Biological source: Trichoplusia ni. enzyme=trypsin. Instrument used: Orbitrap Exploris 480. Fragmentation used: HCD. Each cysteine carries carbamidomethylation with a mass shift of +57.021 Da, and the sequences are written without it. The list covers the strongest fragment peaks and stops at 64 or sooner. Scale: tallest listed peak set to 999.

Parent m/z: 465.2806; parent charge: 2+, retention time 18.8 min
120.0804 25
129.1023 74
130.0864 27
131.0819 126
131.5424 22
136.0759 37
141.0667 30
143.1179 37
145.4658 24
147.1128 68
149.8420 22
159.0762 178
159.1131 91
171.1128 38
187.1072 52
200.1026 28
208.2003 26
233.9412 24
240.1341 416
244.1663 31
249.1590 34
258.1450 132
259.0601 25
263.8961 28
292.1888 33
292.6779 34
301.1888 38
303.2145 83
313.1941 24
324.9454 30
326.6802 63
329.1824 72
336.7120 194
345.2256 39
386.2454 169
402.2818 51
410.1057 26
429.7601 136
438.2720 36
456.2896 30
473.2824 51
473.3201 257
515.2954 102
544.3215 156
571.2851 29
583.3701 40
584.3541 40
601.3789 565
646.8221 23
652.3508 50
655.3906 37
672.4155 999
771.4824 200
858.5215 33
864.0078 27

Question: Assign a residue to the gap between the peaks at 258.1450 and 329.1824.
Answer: Between the peaks lies a gap of 71.0374, matching alanine (A), for which the residue mass is 71.0371.

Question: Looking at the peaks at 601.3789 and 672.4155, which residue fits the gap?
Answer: That is a gap of 71.0366, so it matches alanine (A) (residue mass 71.0371).

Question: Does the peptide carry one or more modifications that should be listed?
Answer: No.

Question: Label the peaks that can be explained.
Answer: 147.1128: y1 +K; 303.2145: y2 +R; 402.2818: y3 +V; 473.3201: y4 +A; 601.3789: y5 +Q; 672.4155: y6 +A; 336.7120: y6^2; 771.4824: y7 +V; 386.2454: y7^2; 858.5215: y8 +S; 429.7601: y8^2; 159.0762: b2 +AS; 258.1450: b3 +V; 329.1824: b4 +A; 129.1023: y1-H2O; 130.0864: y1-NH3; 456.2896: y4-NH3; 584.3541: y5-NH3; 292.6779: y5-NH3^2; 655.3906: y6-NH3; 141.0667: b2-H2O; 240.1341: b3-H2O; 131.0819: a2; 301.1888: a4; 143.1179: int. VA-CO; 159.1131: int. SV-CO; 171.1128: int. VA; 187.1072: int. SV; 200.1026: int. AQ

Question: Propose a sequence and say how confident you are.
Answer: ASVAQAVRK (99%)

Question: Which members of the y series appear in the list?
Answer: y1, y2, y3, y4, y5, y6, y7 and y8.